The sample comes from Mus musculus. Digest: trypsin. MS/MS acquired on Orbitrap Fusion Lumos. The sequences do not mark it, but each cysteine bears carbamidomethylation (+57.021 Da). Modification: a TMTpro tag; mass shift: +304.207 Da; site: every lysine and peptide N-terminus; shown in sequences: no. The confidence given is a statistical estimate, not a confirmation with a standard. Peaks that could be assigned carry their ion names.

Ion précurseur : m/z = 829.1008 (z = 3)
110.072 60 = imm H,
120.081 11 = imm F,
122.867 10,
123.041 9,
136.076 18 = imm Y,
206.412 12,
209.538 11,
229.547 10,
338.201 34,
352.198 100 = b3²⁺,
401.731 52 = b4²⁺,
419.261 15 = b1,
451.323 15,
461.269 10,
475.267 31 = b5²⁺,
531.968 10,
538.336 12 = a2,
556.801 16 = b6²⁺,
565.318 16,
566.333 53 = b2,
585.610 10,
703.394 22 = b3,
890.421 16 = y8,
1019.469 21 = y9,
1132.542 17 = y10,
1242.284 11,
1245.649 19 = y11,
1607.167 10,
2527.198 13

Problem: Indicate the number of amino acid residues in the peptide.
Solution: 18 amino acid residues.

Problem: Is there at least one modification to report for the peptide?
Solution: None.

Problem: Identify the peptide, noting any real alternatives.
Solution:
- NFHVFYQLLEGGEEETLR - very high, 99%

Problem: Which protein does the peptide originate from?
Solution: Unconventional myosin-Ic (Myo1c, Q9WTI7), residues 236 to 253.

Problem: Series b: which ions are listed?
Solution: b1, b2, b3, b4, b5 and b6.

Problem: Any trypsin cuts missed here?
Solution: Zero missed sites.

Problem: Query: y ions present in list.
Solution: y8, y9, y10 and y11.